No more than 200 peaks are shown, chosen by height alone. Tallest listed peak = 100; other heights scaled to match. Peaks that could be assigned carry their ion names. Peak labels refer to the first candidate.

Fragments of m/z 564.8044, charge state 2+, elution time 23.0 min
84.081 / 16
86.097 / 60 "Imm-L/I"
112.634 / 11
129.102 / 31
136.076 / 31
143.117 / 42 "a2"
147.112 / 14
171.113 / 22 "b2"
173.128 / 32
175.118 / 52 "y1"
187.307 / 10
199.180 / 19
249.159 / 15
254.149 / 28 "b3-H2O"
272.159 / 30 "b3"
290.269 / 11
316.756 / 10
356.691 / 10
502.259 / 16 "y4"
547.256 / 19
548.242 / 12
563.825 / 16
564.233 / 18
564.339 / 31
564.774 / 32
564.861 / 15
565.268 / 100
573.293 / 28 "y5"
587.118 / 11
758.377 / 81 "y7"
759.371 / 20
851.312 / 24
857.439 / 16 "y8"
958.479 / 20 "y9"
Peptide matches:
* GITVGQAPTER (99%)
Modifications: none
Precursor error: +0.7 ppm
Share of listed intensity explained: 44%
Cleavages seen: 6 of 10
From protein: C-1-tetrahydrofolate synthase, cytoplasmic (ASPBRDRAFT_116680, A0A1L9UVK4)
Protein's organism: Aspergillus brasiliensis
Neutral mass: 1127.594 Da

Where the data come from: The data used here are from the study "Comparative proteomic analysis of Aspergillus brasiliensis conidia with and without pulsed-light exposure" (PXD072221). The sample was taken from Aspergillus brasiliensis CBS 101740. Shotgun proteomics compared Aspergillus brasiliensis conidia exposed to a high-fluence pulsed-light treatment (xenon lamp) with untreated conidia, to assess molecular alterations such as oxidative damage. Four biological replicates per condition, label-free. Sample conditions: strain: CBS 101740; material: conidia; treatment: pulsed light; dose: 1.24 J/cm2. Enzymatic digestion was performed using trypsin. These spectra were measured on Q Exactive HF.